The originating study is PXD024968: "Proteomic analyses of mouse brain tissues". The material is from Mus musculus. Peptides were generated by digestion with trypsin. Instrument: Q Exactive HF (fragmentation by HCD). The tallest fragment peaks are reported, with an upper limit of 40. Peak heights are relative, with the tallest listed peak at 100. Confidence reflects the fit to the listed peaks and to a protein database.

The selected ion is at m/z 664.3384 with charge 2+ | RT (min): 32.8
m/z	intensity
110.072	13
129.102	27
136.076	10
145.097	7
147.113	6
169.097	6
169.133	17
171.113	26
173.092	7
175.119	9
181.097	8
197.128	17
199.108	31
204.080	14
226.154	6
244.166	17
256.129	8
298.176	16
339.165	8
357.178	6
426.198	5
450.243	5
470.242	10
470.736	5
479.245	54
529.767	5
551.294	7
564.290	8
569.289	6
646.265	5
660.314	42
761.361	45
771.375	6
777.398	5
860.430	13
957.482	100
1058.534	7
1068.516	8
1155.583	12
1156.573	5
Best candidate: ATPTPVTPEMQR (99%)
Chemical formula: C56H94N16O19S
Calculated monoisotopic mass: 1326.6602 Da
Precursor mass error: +1.6 ppm
Intensity explained: 71%
Backbone bonds with an ion: 7 of 11
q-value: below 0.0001
Stretches of unproven order: A1-T2, P8-Q11
Identified fragments: y8 = 957.482, y8^2+ = 479.245, y6 = 761.361, y5 = 660.314, int(TP) = 199.108, int(TP-CO) = 171.113, int(PV) = 197.128, int(PV-CO) = 169.133, int(TPV) = 298.176, y7 = 860.430, y10 = 1155.583, y8-H2O^2+ = 470.242, y1 = 175.119, int(TP-H2O) = 181.097, y9 = 1058.534, a2 = 145.097, b2 = 173.092, y10-H2O^2+ = 569.289, y9^2+ = 529.767, y8-NH3^2+ = 470.736